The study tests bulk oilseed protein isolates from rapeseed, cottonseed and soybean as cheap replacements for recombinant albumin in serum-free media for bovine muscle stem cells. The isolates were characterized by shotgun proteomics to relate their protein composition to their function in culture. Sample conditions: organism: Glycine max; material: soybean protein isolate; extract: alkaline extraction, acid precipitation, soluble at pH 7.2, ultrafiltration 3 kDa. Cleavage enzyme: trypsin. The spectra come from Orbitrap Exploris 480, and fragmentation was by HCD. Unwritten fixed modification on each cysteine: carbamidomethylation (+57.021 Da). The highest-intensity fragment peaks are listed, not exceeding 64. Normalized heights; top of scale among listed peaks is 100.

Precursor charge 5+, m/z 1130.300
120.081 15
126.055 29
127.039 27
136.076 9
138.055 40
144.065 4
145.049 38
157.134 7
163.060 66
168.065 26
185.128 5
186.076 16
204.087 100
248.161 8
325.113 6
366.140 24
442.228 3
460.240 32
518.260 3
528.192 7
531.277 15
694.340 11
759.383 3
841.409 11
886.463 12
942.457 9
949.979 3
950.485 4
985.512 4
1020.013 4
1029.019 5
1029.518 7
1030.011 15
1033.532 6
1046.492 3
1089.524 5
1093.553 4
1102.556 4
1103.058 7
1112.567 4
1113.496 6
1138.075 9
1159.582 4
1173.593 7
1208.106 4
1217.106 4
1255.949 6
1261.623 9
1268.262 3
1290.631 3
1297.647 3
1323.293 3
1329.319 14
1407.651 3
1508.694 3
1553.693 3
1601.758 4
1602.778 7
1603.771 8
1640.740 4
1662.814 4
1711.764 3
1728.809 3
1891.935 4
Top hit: ALYSTPIHIWDKETGSVASFAASFN(+1864.63)FTFYAPDTK
Confidence: 0.90
Mods: an N-glycan of composition HexNAc2Hex9 on N25
Precursor neutral mass: 5646.464 Da
Stretches of unproven order: A1-L2, Y3-D11, K12-V17, P31-D32, T33-K34
Fragment ions: 204.087: HexNAc oxonium, 138.055: HexNAc fragment oxonium, 460.240: y4, 168.065: HexNAc-2H2O oxonium, 366.140: HexHexNAc oxonium, 186.076: HexNAc-H2O oxonium, 531.277: y5, 120.081: immonium F, 1030.011: b19++ 13C2, 1329.319: Y1+++, 694.340: y6, 841.409: y7, 1138.075: b21++, 136.076: immonium Y, 942.457: y8, 1261.623: Y0+++, 248.161: y2, 157.134: a2, 1029.518: b19++ 13C, 1173.593: b22++, 528.192: Hex2HexNAc oxonium, 1103.058: b20++ 13C, 185.128: b2, 1089.524: y9, 1029.019: b19++, 985.512: b18++, 1217.106: b23++, 1020.013: b19-H2O++, 1208.106: b23-H2O++, 950.485: b17++ 13C, 144.065: HexNAc fragment oxonium, 1093.553: b20-H2O++, 1102.556: b20++, 1891.935: Y0++, 1290.631: b24++, 518.260: b5-H2O, 1297.647: b11, 949.979: b17++, 1508.694: y13, 442.228: y4-H2O